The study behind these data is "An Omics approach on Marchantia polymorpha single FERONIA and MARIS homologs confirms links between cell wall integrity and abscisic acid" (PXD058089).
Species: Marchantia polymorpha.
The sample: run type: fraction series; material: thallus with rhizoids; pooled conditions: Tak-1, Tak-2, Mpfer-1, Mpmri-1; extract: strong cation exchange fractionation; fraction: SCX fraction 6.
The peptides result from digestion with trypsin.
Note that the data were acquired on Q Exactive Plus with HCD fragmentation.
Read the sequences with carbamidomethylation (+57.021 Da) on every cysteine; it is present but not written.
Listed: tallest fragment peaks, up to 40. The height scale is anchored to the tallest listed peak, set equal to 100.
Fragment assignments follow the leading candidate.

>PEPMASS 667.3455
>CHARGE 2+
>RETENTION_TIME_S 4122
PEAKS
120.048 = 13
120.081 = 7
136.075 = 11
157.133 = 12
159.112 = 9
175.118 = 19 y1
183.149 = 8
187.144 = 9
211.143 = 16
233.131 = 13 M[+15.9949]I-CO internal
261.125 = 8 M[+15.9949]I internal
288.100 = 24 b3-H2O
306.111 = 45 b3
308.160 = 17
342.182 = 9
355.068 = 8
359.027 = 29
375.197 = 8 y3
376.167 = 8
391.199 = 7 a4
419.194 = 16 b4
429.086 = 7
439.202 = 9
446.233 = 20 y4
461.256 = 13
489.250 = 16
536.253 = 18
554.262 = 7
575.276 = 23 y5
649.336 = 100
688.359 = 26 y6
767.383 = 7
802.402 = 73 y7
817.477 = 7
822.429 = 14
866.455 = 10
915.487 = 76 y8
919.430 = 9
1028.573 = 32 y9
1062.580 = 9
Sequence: GTM[+15.9949]ILNLEAAER
How sure: very strong
Share of listed intensity explained: 51%
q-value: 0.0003
Precursor neutral mass: 1332.676 Da